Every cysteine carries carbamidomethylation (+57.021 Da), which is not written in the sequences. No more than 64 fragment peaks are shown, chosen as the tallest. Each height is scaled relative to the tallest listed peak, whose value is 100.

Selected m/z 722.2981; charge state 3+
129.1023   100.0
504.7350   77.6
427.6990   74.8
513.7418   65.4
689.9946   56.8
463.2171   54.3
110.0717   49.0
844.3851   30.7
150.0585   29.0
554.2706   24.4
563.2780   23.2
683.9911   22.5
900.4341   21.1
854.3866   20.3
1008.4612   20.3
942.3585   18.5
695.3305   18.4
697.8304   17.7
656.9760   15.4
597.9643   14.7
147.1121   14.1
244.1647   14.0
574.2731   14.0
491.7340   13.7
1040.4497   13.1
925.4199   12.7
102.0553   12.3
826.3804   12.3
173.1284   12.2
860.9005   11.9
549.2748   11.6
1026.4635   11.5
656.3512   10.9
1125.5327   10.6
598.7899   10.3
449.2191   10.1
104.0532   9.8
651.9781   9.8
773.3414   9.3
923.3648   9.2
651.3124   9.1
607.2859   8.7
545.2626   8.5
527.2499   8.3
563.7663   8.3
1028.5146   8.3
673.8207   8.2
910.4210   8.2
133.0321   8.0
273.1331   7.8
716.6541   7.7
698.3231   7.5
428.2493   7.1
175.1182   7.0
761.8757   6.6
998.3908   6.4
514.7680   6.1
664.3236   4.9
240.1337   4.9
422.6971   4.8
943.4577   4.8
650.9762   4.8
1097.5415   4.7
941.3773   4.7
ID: HYRGPAGDATVAS(ph)EKES(ph)VM (prob. 99%)
Modifications: phosphorylation on S13 and phosphorylation on S17
Calculated mass: 2163.8698 Da
Precursor error: +1.3 ppm
Matched intensity: 50%
Cleavages seen: 6 of 18
Species: Homo sapiens
Order not fixed by the main ion series: H1-D8, S13-V18
Peak labels: 504.7350 b10-H2O 2+, 427.6990 b8 2+, 513.7418 b10 2+, 463.2171 b9 2+, 110.0717 imm H, 150.0585 y1, 554.2706 b11-H2O 2+, 563.2780 b11 2+, 854.3866 b8, 1008.4612 b10-H2O, 942.3585 y8-H3PO4, 697.8304 b14-H3PO4 2+, 925.4199 b9, 102.0553 imm E, 826.3804 b16-H3PO4 2+, 1026.4635 b10, 1125.5327 b11, 598.7899 b12 2+, 104.0532 imm M, 273.1331 a2, 761.8757 b15-H3PO4 2+, 664.3236 b6-H2O, 1097.5415 a11

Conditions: Sample origin: Homo sapiens. Conditions of this sample: health: multiple myeloma; strain: AMO-1; extract: phosphopeptide enrichment (Fe3+-IMAC). The digesting enzyme was trypsin. Acquisition details: instrument Q Exactive Plus, fragmentation HCD.